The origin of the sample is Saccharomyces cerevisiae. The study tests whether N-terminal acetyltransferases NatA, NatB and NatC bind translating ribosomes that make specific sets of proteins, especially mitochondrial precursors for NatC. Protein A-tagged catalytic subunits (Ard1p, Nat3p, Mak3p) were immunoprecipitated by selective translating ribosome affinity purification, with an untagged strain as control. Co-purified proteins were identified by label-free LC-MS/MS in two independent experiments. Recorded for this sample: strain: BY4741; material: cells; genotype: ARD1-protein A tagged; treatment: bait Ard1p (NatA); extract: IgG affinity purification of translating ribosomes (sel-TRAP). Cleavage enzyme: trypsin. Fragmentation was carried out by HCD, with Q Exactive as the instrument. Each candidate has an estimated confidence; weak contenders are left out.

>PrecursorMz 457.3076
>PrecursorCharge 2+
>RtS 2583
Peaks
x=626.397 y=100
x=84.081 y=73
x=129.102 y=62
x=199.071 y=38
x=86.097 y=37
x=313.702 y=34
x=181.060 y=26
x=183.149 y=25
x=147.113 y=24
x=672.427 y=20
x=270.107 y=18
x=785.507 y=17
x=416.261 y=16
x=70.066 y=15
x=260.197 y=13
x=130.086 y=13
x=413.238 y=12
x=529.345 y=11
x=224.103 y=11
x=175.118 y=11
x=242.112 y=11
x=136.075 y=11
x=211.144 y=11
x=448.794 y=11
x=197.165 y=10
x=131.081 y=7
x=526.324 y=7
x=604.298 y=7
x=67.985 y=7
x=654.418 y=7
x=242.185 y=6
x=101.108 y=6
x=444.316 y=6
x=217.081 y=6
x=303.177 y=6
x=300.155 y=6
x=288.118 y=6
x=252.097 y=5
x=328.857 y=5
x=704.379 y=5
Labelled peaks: [(147.11, "y1"), (260.20, "y2"), (444.32, "y4"), (672.43, "y6"), (785.51, "y7"), (242.19, "b2"), (654.42, "b6"), (129.10, "y1-H2O"), (130.09, "y1-NH3"), (101.11, "a1"), (448.79, "parent-NH3(2+)"), (300.16, "int LDA"), (413.24, "int LLDA"), (84.08, "imm K-NH3"), (86.10, "imm L/I")]
Assignment: KLLDAILK (secure)
Theoretical neutral mass: 912.6008 Da
Precursor error: -0.2 ppm
Backbone bonds with an ion: 5 of 7
Protein: N-terminal acetyltransferase A complex subunit NAT1 (NAT1, P12945)
Location: 41-48
Organism: Saccharomyces cerevisiae
Neutral mass: 912.601 Da
Specificity: one end was not made by the enzyme